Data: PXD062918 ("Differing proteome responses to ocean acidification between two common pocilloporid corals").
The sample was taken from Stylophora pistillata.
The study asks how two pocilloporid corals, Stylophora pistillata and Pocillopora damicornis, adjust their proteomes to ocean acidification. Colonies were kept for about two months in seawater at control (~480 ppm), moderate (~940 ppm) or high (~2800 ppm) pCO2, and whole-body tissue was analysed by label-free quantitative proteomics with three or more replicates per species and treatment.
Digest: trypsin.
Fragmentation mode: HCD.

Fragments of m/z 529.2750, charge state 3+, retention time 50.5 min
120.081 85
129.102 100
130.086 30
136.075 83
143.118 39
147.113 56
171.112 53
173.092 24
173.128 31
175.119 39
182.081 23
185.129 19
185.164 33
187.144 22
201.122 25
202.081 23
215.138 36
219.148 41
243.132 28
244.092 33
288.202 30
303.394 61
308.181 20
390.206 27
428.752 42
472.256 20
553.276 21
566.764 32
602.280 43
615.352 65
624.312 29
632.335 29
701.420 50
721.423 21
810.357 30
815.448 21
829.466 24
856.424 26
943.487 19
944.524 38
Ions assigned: a2 (143.12) | b2 (171.11) | y1 (175.12) | y6²⁺ (308.18) | y4 (390.21) | y11²⁺ (566.76) | y12²⁺ (602.28) | y6 (615.35)
Peptide: VAIVATGEDDPKGTGR
Conf.: 90%
Modifications: none
Formula: C66H112N20O25
Monoisotopic mass: 1584.8107 Da
Share of listed intensity explained: 22%
Backbone bonds with an ion: 6 of 15
Protein match: Catenin alpha-2 (CTNNA2, A0A2B4RTD9)
Position in protein: 770-785
Species: Stylophora pistillata